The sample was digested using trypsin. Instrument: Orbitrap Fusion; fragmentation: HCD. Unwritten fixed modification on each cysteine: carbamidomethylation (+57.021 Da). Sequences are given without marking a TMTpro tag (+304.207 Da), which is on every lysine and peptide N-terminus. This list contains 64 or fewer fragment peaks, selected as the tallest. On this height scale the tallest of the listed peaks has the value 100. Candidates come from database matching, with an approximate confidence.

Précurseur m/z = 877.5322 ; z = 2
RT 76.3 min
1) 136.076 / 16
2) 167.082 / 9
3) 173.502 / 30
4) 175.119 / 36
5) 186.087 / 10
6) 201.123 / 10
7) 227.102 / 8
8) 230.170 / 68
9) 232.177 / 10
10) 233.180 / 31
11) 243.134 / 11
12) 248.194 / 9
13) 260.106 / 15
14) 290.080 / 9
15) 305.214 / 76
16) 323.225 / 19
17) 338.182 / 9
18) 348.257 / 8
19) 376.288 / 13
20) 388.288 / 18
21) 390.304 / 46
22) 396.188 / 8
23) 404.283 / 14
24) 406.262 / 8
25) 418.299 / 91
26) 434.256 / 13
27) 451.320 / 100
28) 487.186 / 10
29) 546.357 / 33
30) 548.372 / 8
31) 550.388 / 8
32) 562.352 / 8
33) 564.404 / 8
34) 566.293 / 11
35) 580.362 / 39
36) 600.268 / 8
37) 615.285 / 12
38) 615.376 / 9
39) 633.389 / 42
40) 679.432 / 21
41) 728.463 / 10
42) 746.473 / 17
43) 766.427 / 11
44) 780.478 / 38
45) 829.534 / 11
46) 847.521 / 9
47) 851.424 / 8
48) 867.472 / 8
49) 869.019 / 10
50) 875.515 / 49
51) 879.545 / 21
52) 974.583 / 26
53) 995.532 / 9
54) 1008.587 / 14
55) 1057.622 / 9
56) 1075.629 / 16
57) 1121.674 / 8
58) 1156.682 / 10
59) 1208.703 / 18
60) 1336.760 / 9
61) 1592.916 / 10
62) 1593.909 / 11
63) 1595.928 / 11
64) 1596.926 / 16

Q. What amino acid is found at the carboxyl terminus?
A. K, lysine.

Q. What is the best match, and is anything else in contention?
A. {"IQSLEVTVEK": "almost certain, 99%"}

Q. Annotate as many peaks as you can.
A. 201.123 [int. SL], 243.134 [int. LE], 305.214 [whole tag], 390.304 [a1], 418.299 [b1], 451.320 [y1], 546.357 [b2], 562.352 [y2-H2O], 580.362 [y2], 615.376 [b3-H2O], 633.389 [b3], 679.432 [y3], 728.463 [b4-H2O], 746.473 [b4], 780.478 [y4], 847.521 [a5], 869.019 [prec-NH3++], 875.515 [b5], 879.545 [y5], 974.583 [b6], 1008.587 [y6], 1057.622 [b7-H2O], 1075.629 [b7], 1121.674 [y7], 1156.682 [b8-H2O], 1208.703 [y8], 1336.760 [y9]

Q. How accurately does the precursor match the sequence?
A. With a calculated m/z of 877.5314, the error comes to +0.9 ppm.

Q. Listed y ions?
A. y1, y2, y3, y4, y5, y6, y7, y8 and y9.